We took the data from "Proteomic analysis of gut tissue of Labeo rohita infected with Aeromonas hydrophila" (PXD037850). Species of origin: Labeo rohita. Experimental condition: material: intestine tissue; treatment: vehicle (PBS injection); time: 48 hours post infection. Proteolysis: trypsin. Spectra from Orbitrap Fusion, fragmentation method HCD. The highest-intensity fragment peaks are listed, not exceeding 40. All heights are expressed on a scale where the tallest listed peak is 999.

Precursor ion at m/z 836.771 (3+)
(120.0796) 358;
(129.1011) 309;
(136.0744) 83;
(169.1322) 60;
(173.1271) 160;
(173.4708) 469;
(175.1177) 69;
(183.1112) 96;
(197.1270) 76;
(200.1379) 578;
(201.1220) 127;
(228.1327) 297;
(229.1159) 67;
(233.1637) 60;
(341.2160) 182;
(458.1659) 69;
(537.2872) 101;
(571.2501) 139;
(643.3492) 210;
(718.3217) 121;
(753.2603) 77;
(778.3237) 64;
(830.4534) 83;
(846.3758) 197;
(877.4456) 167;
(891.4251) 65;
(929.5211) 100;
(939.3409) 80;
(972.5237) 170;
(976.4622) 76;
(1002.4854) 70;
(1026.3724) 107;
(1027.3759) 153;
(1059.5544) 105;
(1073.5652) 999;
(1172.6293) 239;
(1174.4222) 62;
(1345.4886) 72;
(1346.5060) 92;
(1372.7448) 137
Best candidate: NLLSDTEYTVTVVPVYAPGEGKR (90%)
Formula: C112H178N28O37
Calculated monoisotopic mass: 2507.2908 Da
Share of listed intensity explained: 53%
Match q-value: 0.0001
Protein: Collagen alpha-1(XII) chain (ROHU_008913, A0A498M2L1)
Residues the ladder does not order: N1-L2, S4-V10, T11-V12, P14-V15, Y16-A17, P18-K22
Peak annotations:
m/z 136.0744: Imm-Y
m/z 169.1322: internal VP-CO
m/z 173.1271: internal LS-CO
m/z 175.1177: y1
m/z 183.1112: internal LS-H2O
m/z 197.1270: internal VP
m/z 200.1379: a2
m/z 201.1220: internal LS
m/z 228.1327: b2
m/z 341.2160: b3
m/z 537.2872: y10++
m/z 643.3492: y6
m/z 877.4456: y8
m/z 1073.5652: y10
m/z 1172.6293: y11
m/z 1372.7448: y13